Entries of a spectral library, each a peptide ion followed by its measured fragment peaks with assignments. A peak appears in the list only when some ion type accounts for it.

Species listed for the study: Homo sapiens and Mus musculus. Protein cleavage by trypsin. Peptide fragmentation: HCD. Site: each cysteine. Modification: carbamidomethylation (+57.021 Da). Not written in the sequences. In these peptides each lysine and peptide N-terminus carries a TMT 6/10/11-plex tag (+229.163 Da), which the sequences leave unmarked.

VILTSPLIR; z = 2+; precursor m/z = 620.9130
[
mz=158.092 int=0.092 y1-NH3
mz=175.119 int=0.639 y1
mz=183.149 int=0.054 int PL-CO
mz=211.145 int=0.088 int PL
mz=230.170 int=1.000 whole tag
mz=271.176 int=0.184 y2-NH3
mz=301.244 int=0.373 a1
mz=329.239 int=0.763 b1
mz=442.322 int=0.363 b2
mz=481.314 int=0.232 y4-NH3
mz=498.340 int=0.119 y4
mz=555.406 int=0.234 b3
mz=585.372 int=0.094 y5
mz=611.908 int=0.094 p-H2O(2+)
mz=656.452 int=0.197 b4
mz=686.418 int=0.190 y6
mz=725.473 int=0.260 b5-H2O
mz=743.486 int=0.425 b5
mz=799.501 int=0.336 y7
mz=912.582 int=0.645 y8
mz=925.634 int=0.080 a7
mz=953.619 int=0.350 b7
mz=1066.699 int=0.111 b8
]
Estimated confidence: very high, 99%

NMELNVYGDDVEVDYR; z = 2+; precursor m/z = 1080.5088
[
mz=136.075 int=0.049 immonium Y
mz=158.092 int=0.049 y1-NH3
mz=175.118 int=0.139 y1
mz=230.169 int=0.193 whole tag
mz=316.217 int=0.048 a1
mz=321.155 int=0.107 y2-NH3
mz=338.182 int=1.000 y2
mz=344.213 int=0.185 b1
mz=436.183 int=0.031 y3-NH3
mz=447.258 int=0.082 a2
mz=451.145 int=0.050 int YGDD
mz=453.209 int=0.031 y3
mz=475.253 int=0.116 b2
mz=552.277 int=0.051 y4
mz=576.301 int=0.106 a3
mz=604.297 int=0.337 b3
mz=681.320 int=0.024 y5
mz=689.385 int=0.036 a4
mz=717.379 int=0.141 b4
mz=780.387 int=0.161 y6
mz=803.427 int=0.044 a5
mz=831.424 int=0.297 b5
mz=895.418 int=0.109 y7
mz=902.496 int=0.053 a6
mz=930.493 int=0.171 b6
mz=1067.463 int=0.061 y9
mz=1071.995 int=0.034 p-NH3(2+)
mz=1093.551 int=0.051 b7
mz=1230.527 int=0.072 y10
mz=1329.602 int=0.040 y11
mz=1380.633 int=0.060 b10
mz=1443.641 int=0.042 y12
mz=1556.732 int=0.042 y13
mz=1685.763 int=0.030 y14
]
Estimated confidence: very high, 99%

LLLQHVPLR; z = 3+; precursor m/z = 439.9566
[
mz=110.071 int=0.748 immonium H
mz=175.118 int=0.583 y1
mz=183.148 int=0.183 int PL-CO
mz=211.143 int=0.110 int PL
mz=230.169 int=0.224 whole tag
mz=271.176 int=0.097 y2-NH3
mz=288.203 int=0.071 y2
mz=315.256 int=0.122 a1
mz=343.253 int=0.530 b1
mz=367.247 int=0.076 y3-H2O
mz=368.229 int=0.324 y3-NH3
mz=385.255 int=0.980 y3
mz=456.337 int=1.000 b2
mz=484.323 int=0.360 y4
mz=541.432 int=0.070 a3
mz=569.422 int=0.703 b3
mz=621.382 int=0.210 y5
mz=697.479 int=0.542 b4
]
Estimated confidence: very high, 99%